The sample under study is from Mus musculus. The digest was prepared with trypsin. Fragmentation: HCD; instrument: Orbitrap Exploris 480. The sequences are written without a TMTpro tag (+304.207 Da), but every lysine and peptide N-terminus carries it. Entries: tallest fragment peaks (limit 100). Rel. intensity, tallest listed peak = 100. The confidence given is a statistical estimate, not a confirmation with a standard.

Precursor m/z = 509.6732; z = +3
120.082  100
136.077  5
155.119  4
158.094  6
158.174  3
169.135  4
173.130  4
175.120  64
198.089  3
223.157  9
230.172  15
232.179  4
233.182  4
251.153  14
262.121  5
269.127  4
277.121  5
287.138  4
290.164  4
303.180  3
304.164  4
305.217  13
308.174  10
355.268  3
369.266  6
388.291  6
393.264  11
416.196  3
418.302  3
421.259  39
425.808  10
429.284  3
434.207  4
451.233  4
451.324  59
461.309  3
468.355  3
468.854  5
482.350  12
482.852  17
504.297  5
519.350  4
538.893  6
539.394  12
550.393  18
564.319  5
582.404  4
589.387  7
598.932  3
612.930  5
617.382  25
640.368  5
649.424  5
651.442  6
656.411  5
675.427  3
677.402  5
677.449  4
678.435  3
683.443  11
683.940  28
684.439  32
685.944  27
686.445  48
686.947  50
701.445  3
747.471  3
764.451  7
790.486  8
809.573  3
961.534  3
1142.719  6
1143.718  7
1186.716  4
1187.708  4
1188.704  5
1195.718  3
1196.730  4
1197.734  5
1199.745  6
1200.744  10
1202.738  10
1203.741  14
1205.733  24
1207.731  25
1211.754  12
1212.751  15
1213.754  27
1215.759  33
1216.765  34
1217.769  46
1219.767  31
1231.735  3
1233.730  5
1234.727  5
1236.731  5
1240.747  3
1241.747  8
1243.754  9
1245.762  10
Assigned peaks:
| m/z | ion |
|---|---|
| 175.120 | y1 +R |
| 304.164 | y2 +E |
| 451.233 | y3 +F |
| 564.319 | y4 +L |
| 677.402 | y5 +L |
| 790.486 | y6 +L |
| 369.266 | b1^2 +K |
| 425.808 | b2^2 +L |
| 482.350 | b3^2 +L |
| 538.893 | b4^2 +L |
| 158.094 | y1-NH3 |
| 287.138 | y2-NH3 |
| 434.207 | y3-NH3 |
| 120.082 | imm F |
| 305.217 | tag ion |
Matches:
1) KLLLFER, 99%
Elemental formula: C60[13C]14H125N13[15N]4O16
Monoisotopic mass: 1525.9841 Da
Precursor error: +8.9 ppm
Bonds covered: 6 of 6
Protein: Vacuolar protein sorting-associated protein 41 homolog (Vps41, Q5KU39)
Position in protein: 149-155
Organism: Mus musculus
Measured neutral mass: 1525.998 Da